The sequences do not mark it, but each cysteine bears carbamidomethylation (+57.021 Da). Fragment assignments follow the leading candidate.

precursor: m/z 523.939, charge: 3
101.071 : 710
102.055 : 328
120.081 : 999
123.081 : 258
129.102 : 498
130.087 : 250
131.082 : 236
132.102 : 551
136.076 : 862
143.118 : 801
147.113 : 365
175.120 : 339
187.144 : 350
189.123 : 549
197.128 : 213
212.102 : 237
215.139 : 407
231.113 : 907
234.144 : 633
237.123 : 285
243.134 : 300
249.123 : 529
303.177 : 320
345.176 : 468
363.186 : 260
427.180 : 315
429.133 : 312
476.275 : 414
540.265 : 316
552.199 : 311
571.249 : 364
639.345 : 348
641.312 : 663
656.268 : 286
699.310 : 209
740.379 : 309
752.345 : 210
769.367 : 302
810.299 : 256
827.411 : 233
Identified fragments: 147.113 = y1+, 234.144 = y2+, 363.186 = y3+, 476.275 = y4+, 740.379 = y6+, 827.411 = y7+, 129.102 = y1-H2O+, 130.087 = y1-NH3+, 345.176 = y3-H2O+, 131.082 = a2+, 101.071 = immonium Q, 102.055 = immonium E, 136.076 = immonium Y
Proposed peptide: ASQTLELSTYLESK
Estimated confidence: 0.99
Other possibilities: -
Chemical formula: C68H112N16O26 | Share of listed intensity explained: 34% | Bonds covered: 6 of 13 | Observed mass: 1568.795 Da | Order not fixed by the main ion series: A1-L7, T9-Y10

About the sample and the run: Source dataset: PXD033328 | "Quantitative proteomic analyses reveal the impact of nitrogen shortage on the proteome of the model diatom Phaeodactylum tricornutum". Sample source (organism): Phaeodactylum tricornutum. The study provides a reference proteome of the model diatom Phaeodactylum tricornutum under nitrogen shortage. Cells were grown for 7 days in triplicate flasks in nitrogen-rich (10N10P) or nitrate-free (00N10P) artificial seawater medium, and proteomes were compared by label-free quantitative proteomics. The sample: strain: Pt1 CCMP2561; material: cells; time: 7 days. Digestion: trypsin. Instrument: Q Exactive HF; fragmentation: HCD.